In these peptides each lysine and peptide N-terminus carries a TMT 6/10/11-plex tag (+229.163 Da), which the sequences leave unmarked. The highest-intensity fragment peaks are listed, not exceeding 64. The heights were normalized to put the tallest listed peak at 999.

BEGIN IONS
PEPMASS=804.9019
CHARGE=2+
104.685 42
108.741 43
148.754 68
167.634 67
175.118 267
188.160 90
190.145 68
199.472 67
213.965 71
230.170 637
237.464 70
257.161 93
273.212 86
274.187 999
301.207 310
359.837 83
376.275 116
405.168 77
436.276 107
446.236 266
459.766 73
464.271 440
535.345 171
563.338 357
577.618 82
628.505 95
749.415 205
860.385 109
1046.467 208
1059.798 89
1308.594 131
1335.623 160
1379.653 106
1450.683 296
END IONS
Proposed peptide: AYVWNQGDGDVR (confidence 99%)
Modifications: only the fixed ones; Molecular formula: C68[13C]4H106N19[15N]O22; Cleavages seen: 7 of 11; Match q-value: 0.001; Protein match: Indoleamine 2,3-dioxygenase 1 (IDO1, A0A8C0RZX3); Organism: Canis lupus; Termini: one end was not made by the enzyme; Order not fixed by the main ion series: N5-D8, G9-D10
Peak annotations:
175.12	y1
230.17	cleaved tag
257.16	y2-NH3
273.21	a1
274.19	y2
301.21	b1
436.28	a2
446.24	y4
464.27	b2
535.35	a3
563.34	b3
749.42	b4
860.39	y8
1046.47	y9
1308.59	y11
1335.62	b10

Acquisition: The sample was taken from Canis lupus familiaris. Conditions of this sample: strain: MDCK-II. Protein digestion was performed with trypsin. The spectra were recorded on Orbitrap Fusion Lumos.